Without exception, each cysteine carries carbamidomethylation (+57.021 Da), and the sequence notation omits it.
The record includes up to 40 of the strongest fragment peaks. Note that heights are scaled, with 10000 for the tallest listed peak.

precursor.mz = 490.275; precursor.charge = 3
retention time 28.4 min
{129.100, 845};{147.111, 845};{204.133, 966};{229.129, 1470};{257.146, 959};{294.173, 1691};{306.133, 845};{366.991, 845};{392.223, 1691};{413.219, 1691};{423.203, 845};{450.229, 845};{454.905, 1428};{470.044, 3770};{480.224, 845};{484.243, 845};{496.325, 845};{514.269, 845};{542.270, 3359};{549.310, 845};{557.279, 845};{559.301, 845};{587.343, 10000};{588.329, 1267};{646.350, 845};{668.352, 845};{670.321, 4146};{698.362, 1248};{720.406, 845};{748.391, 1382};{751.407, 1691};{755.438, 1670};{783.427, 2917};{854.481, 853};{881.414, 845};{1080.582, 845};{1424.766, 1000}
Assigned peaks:
147.111 → y1
587.343 → y5
294.173 → y5^2+
413.219 → b3
542.270 → b4
670.321 → b5
1080.582 → b9
588.329 → b10-H2O^2+
514.269 → a4
Possible identities:
1. RQQEQLVPTLEK (99%)
Monoisotopic mass: 1467.8045 Da | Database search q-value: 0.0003 | Protein: Fatty acid synthase (Fasn, P19096) | Residues: 1106-1117 | Observed mass: 1467.803 Da

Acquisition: The sample under study is from Mus musculus. The sample: material: liver. Proteins were digested with trypsin. Mass spectrometer: TripleTOF 5600.